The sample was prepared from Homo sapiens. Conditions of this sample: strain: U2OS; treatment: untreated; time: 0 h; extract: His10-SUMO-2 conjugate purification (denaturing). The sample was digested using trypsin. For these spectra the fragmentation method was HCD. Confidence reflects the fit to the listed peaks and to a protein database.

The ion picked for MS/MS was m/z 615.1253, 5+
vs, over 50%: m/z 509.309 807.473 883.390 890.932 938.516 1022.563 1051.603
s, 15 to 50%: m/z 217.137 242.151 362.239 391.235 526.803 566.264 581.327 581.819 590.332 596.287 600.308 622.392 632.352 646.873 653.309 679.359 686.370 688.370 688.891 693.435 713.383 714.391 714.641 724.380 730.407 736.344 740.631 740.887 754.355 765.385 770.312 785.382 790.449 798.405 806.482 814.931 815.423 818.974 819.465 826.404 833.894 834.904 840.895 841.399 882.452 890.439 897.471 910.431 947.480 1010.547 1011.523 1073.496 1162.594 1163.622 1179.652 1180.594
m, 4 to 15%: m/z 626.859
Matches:
- LMDHVGTEPSIKEDQVIQLMNAIFSKK, 0.99
PTMs: none
Elemental formula: C135H223N35O42S2
Calculated monoisotopic mass: 3070.5831 Da
Backbone bonds with an ion: 14 of 26
Protein match: Dolichyl-diphosphooligosaccharide--protein glycosyltransferase subunit 2 (RPN2, P04844)
Order taken from the database: L1-V5, P9-Q15, S25-K27
Explained peaks:
217.14  a2
242.15  internal-IQ
362.24  y3
509.31  y4
581.33  y10-H2O 2+
581.82  y10-NH3 2+
590.33  y10 2+
596.29  b5
622.39  y5
646.87  y11 2+
653.31  b6
693.44  y6
730.41  y19 3+
736.34  b7-H2O
754.36  b7
790.45  y7-NH3
807.47  y7
840.90  b15 2+
841.40  b15 2+ isotope
883.39  b8
890.44  b16 2+
938.52  y8
1051.60  y9
1179.65  y10